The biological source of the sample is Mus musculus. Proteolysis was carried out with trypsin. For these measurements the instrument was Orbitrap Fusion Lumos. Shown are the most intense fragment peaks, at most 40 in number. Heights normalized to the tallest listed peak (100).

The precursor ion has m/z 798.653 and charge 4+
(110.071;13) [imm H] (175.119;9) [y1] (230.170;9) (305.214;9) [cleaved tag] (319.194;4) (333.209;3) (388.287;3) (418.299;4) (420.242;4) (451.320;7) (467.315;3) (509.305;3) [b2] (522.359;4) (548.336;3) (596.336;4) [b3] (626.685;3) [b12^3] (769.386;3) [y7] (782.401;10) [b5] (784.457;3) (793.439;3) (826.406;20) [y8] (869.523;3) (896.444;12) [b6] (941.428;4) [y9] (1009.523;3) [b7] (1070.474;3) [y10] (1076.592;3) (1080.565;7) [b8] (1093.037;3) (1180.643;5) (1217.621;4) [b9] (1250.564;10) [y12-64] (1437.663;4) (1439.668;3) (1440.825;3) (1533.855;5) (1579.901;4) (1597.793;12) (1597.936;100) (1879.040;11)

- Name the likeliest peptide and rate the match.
  [+304.2071]-FGSADNIAHLK[+304.2071]DPM[+15.9949]EDGPPEEAAR [very high, 99%]

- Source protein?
  Transmembrane and coiled-coil domains protein 2 (Tmcc2, Q80W04), residues 433 to 456.

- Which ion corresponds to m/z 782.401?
  Assignment for m/z 782.401: b5, i.e. the first 5 residues (FGSAD), charge 1+.